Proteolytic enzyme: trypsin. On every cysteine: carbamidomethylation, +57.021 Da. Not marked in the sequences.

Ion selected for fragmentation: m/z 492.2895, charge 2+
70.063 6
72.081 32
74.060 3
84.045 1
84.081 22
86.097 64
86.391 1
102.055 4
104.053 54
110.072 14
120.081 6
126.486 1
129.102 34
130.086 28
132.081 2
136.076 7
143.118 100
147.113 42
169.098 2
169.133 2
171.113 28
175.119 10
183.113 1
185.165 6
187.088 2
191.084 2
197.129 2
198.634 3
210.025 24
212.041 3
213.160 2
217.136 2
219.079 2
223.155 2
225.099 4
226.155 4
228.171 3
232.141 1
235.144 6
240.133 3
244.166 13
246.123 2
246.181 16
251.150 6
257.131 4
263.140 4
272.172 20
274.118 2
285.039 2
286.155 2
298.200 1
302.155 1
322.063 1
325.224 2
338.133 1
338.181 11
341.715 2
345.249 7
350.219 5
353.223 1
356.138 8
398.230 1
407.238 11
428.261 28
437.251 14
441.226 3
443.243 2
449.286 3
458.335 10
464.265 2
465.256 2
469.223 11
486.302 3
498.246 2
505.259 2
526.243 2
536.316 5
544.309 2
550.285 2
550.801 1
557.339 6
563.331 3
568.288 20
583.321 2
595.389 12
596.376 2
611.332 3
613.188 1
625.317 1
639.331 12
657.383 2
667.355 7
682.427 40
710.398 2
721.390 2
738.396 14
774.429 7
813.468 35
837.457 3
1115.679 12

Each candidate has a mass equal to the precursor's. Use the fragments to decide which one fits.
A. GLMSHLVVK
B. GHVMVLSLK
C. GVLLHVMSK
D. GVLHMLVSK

Choice A, GLMSHLVVK. b and y ions matched: 16 for A, 2 for B, 2 for C and 3 for D.

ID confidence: 0.99
Fragment assignments: 147.113 is y1; 246.181 is y2; 345.249 is y3; 458.335 is y4; 595.389 is y5; 298.200 is y5++; 682.427 is y6; 341.715 is y6++; 813.468 is y7; 407.238 is y7++; 171.113 is b2; 302.155 is b3; 526.243 is b5; 639.331 is b6; 738.396 is b7; 837.457 is b8; 129.102 is y1-H2O; 130.086 is y1-NH3; 228.171 is y2-H2O; 398.230 is y7-H2O++; 143.118 is a2; 498.246 is a5; 611.332 is a6; 710.398 is a7; 185.165 is internal-LV-CO; 191.084 is internal-MS-CO; 213.160 is internal-LV; 219.079 is internal-MS; 223.155 is internal-HL-CO; 225.099 is internal-SH; 251.150 is internal-HL; 338.181 is internal-SHL; 350.219 is internal-HLV; 356.138 is internal-MSH; 437.251 is internal-SHLV; 449.286 is internal-HLVV; 469.223 is internal-LMSH; 72.081 is imm V; 84.081 is imm K-NH3; 86.097 is imm L/I; 104.053 is imm M; 110.072 is imm H